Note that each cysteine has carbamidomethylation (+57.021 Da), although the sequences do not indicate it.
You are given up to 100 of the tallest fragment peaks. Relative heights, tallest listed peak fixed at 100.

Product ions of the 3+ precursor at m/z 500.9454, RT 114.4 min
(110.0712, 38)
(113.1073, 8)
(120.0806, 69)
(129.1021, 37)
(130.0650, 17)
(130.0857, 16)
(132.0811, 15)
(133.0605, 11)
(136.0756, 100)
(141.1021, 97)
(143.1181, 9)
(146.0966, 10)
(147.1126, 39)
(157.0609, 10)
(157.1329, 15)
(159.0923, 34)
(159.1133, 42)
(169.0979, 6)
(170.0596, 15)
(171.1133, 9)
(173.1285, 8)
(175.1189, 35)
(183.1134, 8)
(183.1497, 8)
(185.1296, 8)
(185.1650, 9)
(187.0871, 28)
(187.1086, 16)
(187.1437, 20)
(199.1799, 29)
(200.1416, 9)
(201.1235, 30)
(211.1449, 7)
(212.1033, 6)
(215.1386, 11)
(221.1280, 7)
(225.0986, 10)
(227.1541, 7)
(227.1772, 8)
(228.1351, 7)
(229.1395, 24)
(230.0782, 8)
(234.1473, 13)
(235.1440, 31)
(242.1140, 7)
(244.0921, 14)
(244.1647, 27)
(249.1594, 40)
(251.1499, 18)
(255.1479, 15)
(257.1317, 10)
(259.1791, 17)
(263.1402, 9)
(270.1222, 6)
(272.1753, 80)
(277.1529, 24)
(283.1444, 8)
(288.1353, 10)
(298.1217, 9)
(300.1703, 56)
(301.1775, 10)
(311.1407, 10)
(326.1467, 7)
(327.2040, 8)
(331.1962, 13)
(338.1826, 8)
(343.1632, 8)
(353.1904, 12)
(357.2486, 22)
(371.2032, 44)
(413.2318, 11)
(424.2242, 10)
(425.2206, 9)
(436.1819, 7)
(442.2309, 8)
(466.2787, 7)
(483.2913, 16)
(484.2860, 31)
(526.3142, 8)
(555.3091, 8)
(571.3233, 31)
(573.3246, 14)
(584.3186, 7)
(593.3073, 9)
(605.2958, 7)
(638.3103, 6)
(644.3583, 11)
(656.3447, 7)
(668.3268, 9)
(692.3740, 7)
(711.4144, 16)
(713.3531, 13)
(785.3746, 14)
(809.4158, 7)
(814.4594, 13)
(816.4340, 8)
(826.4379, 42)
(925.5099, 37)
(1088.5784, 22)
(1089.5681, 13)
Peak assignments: y1 +K 147.1126 | y2 +S 234.1473 | y3 +H 371.2032 | y4 +L 484.2860 | y6 +NI 711.4144 | y7 +D 826.4379 | y8 +V 925.5099 | y9 +Y 1088.5784 | b2 +LW 300.1703 | y1-18 129.1021 | y1-17 130.0857 | y3-18 353.1904 | y4-18 466.2787 | y7-17 809.4158 | a2 272.1753 | int. LHS 338.1826 | int. DNI 343.1632 | int. VDNI 442.2309 | immonium H 110.0712 | immonium Y 136.0756 | immonium W 159.0923
Sequences that fit:
  LWIYVDNILHSK (secure)
Mods: none; Error: +0.5 ppm; Share of listed intensity explained: 35%; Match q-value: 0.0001; Precursor neutral mass: 1499.814 Da; Order taken from the database: L1-W2, N7-I8

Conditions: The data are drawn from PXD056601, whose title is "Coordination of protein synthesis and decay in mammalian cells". Sample: Mus musculus. FASP digestion (TCEP reduction, iodoacetamide alkylation, trypsin/LysC), C18 StageTip desalting; nanoLC on 50 cm C18 column, 150 min gradient, Orbitrap Exploris 480, data-dependent HCD acquisition, label-free quantification. Proteins were digested with trypsin. These are HCD spectra acquired on Orbitrap Exploris 480.